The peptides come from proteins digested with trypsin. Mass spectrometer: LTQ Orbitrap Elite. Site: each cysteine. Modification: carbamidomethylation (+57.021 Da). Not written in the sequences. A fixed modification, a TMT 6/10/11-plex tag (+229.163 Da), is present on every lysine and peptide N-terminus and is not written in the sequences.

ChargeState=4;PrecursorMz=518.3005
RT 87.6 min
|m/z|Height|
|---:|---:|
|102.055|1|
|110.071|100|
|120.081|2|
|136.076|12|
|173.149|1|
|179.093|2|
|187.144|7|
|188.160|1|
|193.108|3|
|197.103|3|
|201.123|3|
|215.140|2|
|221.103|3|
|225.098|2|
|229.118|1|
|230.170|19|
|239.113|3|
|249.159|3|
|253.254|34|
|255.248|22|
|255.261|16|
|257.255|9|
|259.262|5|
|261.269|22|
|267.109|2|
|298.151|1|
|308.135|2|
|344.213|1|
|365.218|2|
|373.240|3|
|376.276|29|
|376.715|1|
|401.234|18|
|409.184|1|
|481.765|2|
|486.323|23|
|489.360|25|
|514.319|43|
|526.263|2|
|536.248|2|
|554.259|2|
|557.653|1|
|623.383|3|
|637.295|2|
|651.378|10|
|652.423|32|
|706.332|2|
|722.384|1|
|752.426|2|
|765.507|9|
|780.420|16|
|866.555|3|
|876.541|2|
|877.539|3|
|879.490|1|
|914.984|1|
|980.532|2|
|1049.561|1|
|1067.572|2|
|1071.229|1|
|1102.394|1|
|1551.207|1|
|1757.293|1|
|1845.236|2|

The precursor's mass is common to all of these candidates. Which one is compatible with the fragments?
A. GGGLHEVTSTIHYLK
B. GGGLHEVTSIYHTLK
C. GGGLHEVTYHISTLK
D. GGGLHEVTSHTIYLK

D; GGGLHEVTSHTIYLK. Matching the b and y ions to the spectrum gives 11 for A, 10 for B, 9 for C and 13 for D.

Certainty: 0.99
Peak labels: 102.055 -> E immonium, 110.071 -> H immonium, 136.076 -> Y immonium, 187.144 -> TI-CO internal, 197.103 -> SH-CO internal, 201.123 -> VT internal, 215.140 -> TI internal, 221.103 -> HT-H2O internal, 225.098 -> SH internal, 229.118 -> EV internal, 230.170 -> cleaved tag, 239.113 -> HT internal, 267.109 -> HE internal, 344.213 -> b2, 373.240 -> a3, 376.276 -> y1, 401.234 -> b3, 481.765 -> b8-H2O²⁺, 486.323 -> a4, 489.360 -> y2, 514.319 -> b4, 623.383 -> a5, 651.378 -> b5, 652.423 -> y3, 752.426 -> a6, 765.507 -> y4, 780.420 -> b6, 866.555 -> y5, 879.490 -> b7, 980.532 -> b8, 1049.561 -> b9-H2O, 1067.572 -> b9